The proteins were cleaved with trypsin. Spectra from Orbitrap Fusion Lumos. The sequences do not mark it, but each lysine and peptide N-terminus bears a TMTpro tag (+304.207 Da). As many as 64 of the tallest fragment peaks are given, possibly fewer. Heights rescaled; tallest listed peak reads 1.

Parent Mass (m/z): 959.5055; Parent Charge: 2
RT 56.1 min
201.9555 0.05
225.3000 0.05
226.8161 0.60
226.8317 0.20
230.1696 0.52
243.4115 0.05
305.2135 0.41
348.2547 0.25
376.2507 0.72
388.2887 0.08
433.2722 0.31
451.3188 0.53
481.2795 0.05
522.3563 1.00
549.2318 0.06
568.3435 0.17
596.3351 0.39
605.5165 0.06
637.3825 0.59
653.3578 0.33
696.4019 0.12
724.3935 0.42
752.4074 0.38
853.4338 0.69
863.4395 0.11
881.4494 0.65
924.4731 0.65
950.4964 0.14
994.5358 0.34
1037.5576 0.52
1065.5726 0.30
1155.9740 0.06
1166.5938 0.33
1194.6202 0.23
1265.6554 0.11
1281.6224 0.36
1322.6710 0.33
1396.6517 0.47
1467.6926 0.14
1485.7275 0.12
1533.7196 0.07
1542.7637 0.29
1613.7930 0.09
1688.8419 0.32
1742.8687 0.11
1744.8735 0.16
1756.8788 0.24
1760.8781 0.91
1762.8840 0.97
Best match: AGYGAEAIEDDAK, confident, 99%
Error: -0.6 ppm
Explained intensity: 71%
Order not fixed by the main ion series: none
Peaks accounted for: 451.3188 y1; 522.3563 y2; 637.3825 y3; 752.4074 y4; 881.4494 y5; 994.5358 y6; 1065.5726 y7; 1194.6202 y8; 1265.6554 y9; 1322.6710 y10; 1485.7275 y11; 1542.7637 y12; 376.2507 b1; 433.2722 b2; 596.3351 b3; 653.3578 b4; 724.3935 b5; 853.4338 b6; 924.4731 b7; 1037.5576 b8; 1166.5938 b9; 1281.6224 b10; 1396.6517 b11; 1467.6926 b12; 863.4395 y5-H2O; 348.2547 a1; 568.3435 a3; 696.4019 a5; 950.4964 parent-H2O++; 305.2135 cleaved tag